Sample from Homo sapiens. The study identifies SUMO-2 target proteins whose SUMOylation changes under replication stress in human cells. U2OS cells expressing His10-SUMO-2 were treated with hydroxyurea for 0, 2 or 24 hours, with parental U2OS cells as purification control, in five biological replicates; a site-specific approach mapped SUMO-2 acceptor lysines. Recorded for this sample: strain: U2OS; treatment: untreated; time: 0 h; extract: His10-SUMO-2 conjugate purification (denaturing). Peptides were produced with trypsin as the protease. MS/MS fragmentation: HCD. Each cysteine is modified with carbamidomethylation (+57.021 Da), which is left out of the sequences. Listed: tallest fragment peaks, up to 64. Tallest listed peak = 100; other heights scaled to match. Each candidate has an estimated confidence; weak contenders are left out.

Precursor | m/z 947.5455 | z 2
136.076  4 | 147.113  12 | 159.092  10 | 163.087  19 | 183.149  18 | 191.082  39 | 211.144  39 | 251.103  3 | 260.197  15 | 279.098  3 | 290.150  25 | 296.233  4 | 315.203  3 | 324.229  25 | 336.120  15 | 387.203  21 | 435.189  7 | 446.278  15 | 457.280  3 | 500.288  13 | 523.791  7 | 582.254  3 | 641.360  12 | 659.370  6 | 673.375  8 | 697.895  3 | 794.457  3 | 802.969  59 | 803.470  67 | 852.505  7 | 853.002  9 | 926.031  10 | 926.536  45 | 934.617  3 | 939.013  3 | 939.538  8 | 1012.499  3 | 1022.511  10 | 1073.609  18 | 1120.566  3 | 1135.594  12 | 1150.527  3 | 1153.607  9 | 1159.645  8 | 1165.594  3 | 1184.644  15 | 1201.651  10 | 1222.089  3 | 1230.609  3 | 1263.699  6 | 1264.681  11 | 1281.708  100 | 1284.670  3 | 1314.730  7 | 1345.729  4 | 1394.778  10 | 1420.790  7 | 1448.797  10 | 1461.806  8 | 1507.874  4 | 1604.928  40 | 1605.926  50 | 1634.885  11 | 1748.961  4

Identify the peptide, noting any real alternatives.
(+43.01)-FVPLLPGNRSPNLWLK
Reliability: 90%
Competing matches: none close

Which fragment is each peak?
- y11, 1281.708
- y14(2+) iso1, 803.470
- y14(2+), 802.969
- y14 iso1, 1605.926
- y14, 1604.928
- int PL, 211.144
- b1, 191.082
- b2, 290.150
- int PLL, 324.229
- b3, 387.203
- a1, 163.087
- int PL-28, 183.149
- y10, 1184.644
- y3, 446.278
- y2, 260.197
- b4, 500.288
- y11(2+), 641.360
- y1, 147.113
- y11-17, 1264.681
- b14, 1634.885
- imm(W), 159.092
- b13, 1448.797
- y12, 1394.778
- y15(2+) iso1, 853.002
- y15(2+), 852.505
- y11-18, 1263.699
- y13, 1507.874
- y12(2+), 697.895
- y14-17(2+), 794.457

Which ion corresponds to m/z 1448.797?
The m/z 1448.797 peak is b13, meaning the first 13 residues (FVPLLPGNRSPNL), charge 1+.

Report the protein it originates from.
DNA-dependent protein kinase catalytic subunit (PRKDC, P78527), residues 1194 to 1209.

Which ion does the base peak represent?
That's y11 at m/z 1281.708, in other words the last 11 residues (PGNRSPNLWLK), charge 1+.